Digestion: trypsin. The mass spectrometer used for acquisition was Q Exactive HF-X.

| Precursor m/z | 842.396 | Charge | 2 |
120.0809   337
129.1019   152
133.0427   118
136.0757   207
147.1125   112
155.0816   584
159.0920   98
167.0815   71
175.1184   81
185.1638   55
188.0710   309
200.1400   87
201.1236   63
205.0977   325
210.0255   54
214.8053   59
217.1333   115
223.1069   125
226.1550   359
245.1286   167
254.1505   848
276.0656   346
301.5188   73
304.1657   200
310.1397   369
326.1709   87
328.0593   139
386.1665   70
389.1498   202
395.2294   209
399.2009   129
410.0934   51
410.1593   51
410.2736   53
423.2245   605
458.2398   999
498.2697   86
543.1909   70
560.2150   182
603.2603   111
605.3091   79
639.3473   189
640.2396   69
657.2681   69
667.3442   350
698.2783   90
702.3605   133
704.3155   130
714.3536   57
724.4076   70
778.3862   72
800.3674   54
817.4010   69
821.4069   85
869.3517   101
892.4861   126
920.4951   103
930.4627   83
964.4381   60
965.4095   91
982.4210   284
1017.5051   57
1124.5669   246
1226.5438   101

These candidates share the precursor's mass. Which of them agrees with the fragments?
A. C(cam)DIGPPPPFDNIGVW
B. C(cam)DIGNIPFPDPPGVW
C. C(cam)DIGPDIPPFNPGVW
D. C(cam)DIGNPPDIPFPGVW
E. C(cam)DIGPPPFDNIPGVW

Answer: D (C(cam)DIGNPPDIPFPGVW).

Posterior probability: 0.99
Fragment assignments: 120.08 = imm F | 133.04 = a1 | 159.09 = imm W | 205.10 = y1 | 254.15 = int(PGV) | 276.07 = b2 | 304.17 = y2 | 310.14 = int(PPD) | 326.17 = int(PDI) | 389.15 = b3 | 399.20 = int(PFPG) | 423.22 = int(PPDI) | 458.24 = y4 | 498.27 = int(PFPGV) | 543.19 = b5-NH3 | 560.22 = b5 | 605.31 = y5 | 640.24 = b6-NH3 | 657.27 = b6 | 667.34 = int(PPDIPF) | 702.36 = y6 | 869.35 = b8 | 930.46 = y8 | 965.41 = b9-NH3 | 982.42 = b9 | 1124.57 = y10 | 1226.54 = b11